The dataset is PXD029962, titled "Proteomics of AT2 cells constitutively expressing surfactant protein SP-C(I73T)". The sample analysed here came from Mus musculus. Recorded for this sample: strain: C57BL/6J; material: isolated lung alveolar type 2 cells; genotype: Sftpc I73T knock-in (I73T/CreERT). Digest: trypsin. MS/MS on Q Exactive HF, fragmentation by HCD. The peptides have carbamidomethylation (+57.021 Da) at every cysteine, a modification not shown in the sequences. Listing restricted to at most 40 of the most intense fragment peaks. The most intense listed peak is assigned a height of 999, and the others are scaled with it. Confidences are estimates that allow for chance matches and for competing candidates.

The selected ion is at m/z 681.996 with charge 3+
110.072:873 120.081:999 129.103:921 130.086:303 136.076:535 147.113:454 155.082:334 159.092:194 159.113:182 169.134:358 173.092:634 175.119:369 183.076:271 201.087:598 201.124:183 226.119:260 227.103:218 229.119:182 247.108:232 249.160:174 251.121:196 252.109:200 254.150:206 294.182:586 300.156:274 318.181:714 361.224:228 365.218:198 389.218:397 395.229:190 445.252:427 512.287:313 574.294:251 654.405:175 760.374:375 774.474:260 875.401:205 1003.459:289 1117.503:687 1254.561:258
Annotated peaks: 175.12 = y1, 445.25 = y4, 574.29 = y5, 760.37 = y6, 875.40 = y7, 1003.46 = y8, 1117.50 = y9, 1254.56 = y10, 201.09 = b2, 300.16 = b3, 183.08 = b2-H2O, 395.23 = b4-H2O, 173.09 = a2, 252.11 = int. HN, 110.07 = Imm-H, 120.08 = Imm-F, 159.09 = Imm-W
Sequences that fit:
1) EAVLMFVHNQDWEAAQR (confident)
Chemical formula: C90H134N26O27S | Calculated mass: 2042.9632 Da | Intensity explained: 48% | Backbone bonds with an ion: 10 of 16 | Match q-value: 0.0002 | Protein's organism: Mus musculus | Observed mass: 2042.966 Da